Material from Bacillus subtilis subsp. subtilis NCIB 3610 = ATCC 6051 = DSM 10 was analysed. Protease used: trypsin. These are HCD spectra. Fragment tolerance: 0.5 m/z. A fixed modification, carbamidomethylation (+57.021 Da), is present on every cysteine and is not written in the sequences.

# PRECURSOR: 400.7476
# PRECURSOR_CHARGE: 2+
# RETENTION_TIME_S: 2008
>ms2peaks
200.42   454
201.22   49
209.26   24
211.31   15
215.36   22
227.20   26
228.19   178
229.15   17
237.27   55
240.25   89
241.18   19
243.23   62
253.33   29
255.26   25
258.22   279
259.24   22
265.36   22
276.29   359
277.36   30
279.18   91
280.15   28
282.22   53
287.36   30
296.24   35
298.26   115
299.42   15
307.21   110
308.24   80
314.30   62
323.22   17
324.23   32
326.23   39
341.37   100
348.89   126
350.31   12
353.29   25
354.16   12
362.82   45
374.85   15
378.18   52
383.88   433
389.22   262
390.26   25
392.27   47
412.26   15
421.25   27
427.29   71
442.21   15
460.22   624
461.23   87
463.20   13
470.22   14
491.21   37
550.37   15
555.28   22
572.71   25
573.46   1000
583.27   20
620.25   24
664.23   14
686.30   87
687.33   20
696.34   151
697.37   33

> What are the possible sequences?
NLLAIEK
Confidence: 0.99

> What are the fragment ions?
200.42 [a2], 228.19 [b2], 258.22 [y2-H2O], 276.29 [y2], 324.23 [b3-NH3], 341.37 [b3], 389.22 [y3], 390.26 [y3 M+1], 460.22 [y4], 461.23 [y4 M+1], 573.46 [y5], 686.30 [y6], 687.33 [y6 M+1]